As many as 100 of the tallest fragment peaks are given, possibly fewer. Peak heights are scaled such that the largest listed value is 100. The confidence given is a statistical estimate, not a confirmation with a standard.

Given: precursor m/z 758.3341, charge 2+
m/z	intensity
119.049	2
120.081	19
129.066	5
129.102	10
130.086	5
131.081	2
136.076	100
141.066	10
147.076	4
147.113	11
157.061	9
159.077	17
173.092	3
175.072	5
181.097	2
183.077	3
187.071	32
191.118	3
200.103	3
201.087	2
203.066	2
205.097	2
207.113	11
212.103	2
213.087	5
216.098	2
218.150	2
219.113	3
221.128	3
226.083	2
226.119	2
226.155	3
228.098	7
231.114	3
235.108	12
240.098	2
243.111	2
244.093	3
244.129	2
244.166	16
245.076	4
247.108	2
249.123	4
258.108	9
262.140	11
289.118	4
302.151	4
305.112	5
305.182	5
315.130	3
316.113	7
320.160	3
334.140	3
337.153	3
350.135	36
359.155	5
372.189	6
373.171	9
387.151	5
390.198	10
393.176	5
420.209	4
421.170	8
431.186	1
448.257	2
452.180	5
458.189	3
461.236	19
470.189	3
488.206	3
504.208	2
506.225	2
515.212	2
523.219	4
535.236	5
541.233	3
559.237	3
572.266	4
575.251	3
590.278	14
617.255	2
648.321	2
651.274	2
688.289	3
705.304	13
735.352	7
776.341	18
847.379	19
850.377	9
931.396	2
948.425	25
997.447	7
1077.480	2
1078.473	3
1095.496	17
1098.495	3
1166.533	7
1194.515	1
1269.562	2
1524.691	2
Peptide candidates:
1) GEYAFTAADEAQDK (99%)
Modified residues: none
Elemental formula: C65H94N16O26
Monoisotopic mass: 1514.6525 Da
Share of listed intensity explained: 74%
Interpreted peaks: 147.113 -> y1+, 262.140 -> y2+, 390.198 -> y3+, 461.236 -> y4+, 590.278 -> y5+, 705.304 -> y6+, 776.341 -> y7+, 847.379 -> y8+, 948.425 -> y9+, 1095.496 -> y10+, 1166.533 -> y11+, 187.071 -> b2+, 350.135 -> b3+, 421.170 -> b4+, 129.102 -> y1-H2O+, 130.086 -> y1-NH3+, 244.129 -> y2-H2O+, 372.189 -> y3-H2O+, 373.171 -> y3-NH3+, 572.266 -> y5-H2O+, 931.396 -> y9-NH3+, 1077.480 -> y10-H2O+, 1078.473 -> y10-NH3+, 575.251 -> y11-NH3++, 651.274 -> b6-H2O+, 159.077 -> a2+, 393.176 -> a4+, 173.092 -> int TA, 183.077 -> int EA-H2O, 191.118 -> int AF-CO, 200.103 -> int AQ, 201.087 -> int EA, 207.113 -> int YA-CO, 216.098 -> int QD-CO, 219.113 -> int AF, 221.128 -> int FT-CO, 231.114 -> int FT-H2O, 235.108 -> int YA, 244.093 -> int QD, 245.076 -> int DE, 249.123 -> int FT, 258.108 -> int AAD, 302.151 -> int AFT-H2O, 315.130 -> int AQD, 316.113 -> int ADE, 320.160 -> int AFT, 359.155 -> int TAAD, 387.151 -> int AADE, 120.081 -> imm. F, 136.076 -> imm. Y

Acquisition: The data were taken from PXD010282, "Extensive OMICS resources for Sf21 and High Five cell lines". Species listed for the study: Spodoptera frugiperda and Trichoplusia ni. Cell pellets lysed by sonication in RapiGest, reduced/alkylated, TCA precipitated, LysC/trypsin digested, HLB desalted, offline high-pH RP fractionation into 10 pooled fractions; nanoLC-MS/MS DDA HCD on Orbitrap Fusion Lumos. Sample conditions: strain: Sf21; material: cells; extract: tryptic peptides, high pH reversed-phase prefractionated; method: MaxQuant Andromeda peak list, HCD FTMS. Enzymatic digestion was performed using trypsin. The peak lists were processed by MaxQuant, which moves fragments of known charge to their 1+ m/z.